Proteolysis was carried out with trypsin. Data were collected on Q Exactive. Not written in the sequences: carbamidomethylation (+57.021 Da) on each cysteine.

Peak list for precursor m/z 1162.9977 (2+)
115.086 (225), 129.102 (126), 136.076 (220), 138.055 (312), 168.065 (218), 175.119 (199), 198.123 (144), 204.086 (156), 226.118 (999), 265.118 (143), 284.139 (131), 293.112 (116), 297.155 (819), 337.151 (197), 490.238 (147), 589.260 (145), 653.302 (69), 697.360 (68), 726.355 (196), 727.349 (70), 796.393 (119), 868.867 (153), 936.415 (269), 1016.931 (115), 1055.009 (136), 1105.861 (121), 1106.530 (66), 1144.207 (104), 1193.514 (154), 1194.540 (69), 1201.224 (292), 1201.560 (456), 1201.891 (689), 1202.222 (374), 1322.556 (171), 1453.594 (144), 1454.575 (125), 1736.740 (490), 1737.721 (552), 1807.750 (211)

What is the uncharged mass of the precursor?
(m/z − 1.00728) × 2 = 2323.981 Da.

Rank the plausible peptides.
YEPQAPWMEQEGPEYWER
P(correct): 99%
Competing matches: none in contention

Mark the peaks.
136.076 -> Imm-Y | 175.119 -> y1 | 265.118 -> a2 | 293.112 -> b2 | 297.155 -> int PQA | 490.238 -> y3 | 589.260 -> b5 | 653.302 -> y4 | 868.867 -> y13++ | 936.415 -> y7 | 1016.931 -> y16++ | 1193.514 -> y9 | 1322.556 -> y10 | 1453.594 -> y11 | 1736.740 -> y13 | 1807.750 -> y14

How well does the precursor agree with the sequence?
The m/z calculates to 1162.9995, so the error is -1.5 ppm.